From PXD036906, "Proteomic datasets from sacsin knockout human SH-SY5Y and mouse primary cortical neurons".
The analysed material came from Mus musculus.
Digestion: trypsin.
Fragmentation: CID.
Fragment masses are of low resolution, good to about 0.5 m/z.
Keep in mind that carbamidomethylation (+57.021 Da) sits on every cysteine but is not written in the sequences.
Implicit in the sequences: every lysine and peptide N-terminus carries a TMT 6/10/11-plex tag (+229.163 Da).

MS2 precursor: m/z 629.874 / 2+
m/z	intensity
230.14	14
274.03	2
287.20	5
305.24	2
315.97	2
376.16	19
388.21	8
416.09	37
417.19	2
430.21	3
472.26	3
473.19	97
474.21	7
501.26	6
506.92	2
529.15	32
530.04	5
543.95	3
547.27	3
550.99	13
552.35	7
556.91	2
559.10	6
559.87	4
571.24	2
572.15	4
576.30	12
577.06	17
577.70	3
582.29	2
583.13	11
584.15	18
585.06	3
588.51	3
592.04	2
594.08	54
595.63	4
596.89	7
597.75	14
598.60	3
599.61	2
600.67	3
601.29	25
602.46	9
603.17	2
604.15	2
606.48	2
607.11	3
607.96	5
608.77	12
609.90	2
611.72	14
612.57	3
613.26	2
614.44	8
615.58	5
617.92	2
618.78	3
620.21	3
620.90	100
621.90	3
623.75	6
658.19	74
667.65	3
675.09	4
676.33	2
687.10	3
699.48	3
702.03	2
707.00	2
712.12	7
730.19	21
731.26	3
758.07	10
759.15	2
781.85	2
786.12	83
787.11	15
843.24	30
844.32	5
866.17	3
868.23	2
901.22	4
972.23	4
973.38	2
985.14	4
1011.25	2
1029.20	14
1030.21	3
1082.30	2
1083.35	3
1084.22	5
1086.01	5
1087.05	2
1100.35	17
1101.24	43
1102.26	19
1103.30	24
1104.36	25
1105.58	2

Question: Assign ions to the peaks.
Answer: 376.16 = y(1) +K; 473.19 = y(2) +P; 601.29 = y(3) +Q; 730.19 = y(4) +E; 843.24 = y(5) +L; 416.09 = b(2) +GE; 529.15 = b(3) +L; 658.19 = b(4) +E; 786.12 = b(5) +Q; 583.13 = y(3)-H2O; 584.15 = y(3)-NH3; 501.26 = a(3); 620.90 = precursor-H2O++; 417.19 = b(2) isotope; 474.21 = y(2) isotope; 530.04 = b(3) isotope; 585.06 = y(3)-NH3 isotope; 602.46 = y(3) isotope; 731.26 = y(4) isotope; 787.11 = b(5) isotope; 844.32 = y(5) isotope

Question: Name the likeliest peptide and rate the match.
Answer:
- GELEQPK, almost certain

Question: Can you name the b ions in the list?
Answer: b2, b3, b4 and b5.

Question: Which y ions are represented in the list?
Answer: y1, y2, y3, y4 and y5.

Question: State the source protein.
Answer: Vacuolar protein sorting-associated protein 53 homolog (Vps53, Q8CCB4), residues 402 to 408.